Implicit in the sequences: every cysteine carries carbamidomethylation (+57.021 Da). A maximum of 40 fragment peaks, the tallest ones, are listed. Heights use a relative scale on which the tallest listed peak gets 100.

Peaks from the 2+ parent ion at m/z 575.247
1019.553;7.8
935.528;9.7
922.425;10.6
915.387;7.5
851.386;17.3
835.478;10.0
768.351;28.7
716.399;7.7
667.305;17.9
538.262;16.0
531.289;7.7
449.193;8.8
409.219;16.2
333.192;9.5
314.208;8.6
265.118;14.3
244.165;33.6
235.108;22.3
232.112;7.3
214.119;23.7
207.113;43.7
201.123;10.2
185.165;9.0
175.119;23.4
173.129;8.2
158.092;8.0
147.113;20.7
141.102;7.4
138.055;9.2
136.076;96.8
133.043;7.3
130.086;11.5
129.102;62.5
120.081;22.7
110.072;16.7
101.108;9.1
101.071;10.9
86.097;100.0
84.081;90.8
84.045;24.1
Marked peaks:
175.12 → y1
409.22 → y3
538.26 → y4
667.31 → y5
768.35 → y6
915.39 → y7
235.11 → b2
158.09 → y1-NH3
851.39 → y7-CH4SO
449.19 → y7-H2O^2
922.43 → y8-CH4SO
207.11 → a2
84.05 → imm E-H2O
120.08 → imm F
136.08 → imm Y
Peptide: YAM[Oxidation]TEEFSR 99%
Elemental formula: C49H72N12O18S
Residues the ladder does not order: Y1-A2, F7-S8

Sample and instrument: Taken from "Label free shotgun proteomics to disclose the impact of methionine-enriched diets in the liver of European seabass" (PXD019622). The sample was obtained from Dicentrarchus labrax. Sample conditions: material: liver; time: 85 days of feeding. The peptides result from digestion with trypsin. Measurements were performed with Q Exactive as the instrument.